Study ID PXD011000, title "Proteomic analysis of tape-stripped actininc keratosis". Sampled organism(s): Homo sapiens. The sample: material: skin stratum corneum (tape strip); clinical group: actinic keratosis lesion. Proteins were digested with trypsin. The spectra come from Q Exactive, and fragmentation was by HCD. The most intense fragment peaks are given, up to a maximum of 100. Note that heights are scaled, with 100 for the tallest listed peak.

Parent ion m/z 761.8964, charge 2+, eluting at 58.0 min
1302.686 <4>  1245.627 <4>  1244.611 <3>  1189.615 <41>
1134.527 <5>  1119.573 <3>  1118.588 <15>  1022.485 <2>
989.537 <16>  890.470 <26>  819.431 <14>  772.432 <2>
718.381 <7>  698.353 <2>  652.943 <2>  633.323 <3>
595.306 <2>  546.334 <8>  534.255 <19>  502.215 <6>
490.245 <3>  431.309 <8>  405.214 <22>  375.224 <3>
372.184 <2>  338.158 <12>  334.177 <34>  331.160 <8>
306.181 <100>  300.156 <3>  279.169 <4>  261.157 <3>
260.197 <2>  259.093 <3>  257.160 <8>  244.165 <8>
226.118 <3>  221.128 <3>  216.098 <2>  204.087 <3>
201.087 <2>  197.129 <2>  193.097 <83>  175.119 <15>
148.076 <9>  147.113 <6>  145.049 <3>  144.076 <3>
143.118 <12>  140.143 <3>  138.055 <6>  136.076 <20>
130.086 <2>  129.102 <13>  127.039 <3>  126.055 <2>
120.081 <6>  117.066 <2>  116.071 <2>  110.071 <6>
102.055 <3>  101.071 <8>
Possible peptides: {"[+57.0215]-YLAEVATGDDKKR": 0.70}
Observed mass: 1521.778 Da
Fragment assignments:
ion	m/z
imm E	102.055
imm Y	136.076
y1	175.119
a1	193.097
internal AE	201.087
internal AEV	300.156
a2	306.181
b2	334.177
b3	405.214
y3	431.309
b4	534.255
y4	546.334
y11(2+)	595.306
b5	633.323
y6	718.381
y7	819.431
y8	890.470
y9	989.537
y10	1118.588
y11	1189.615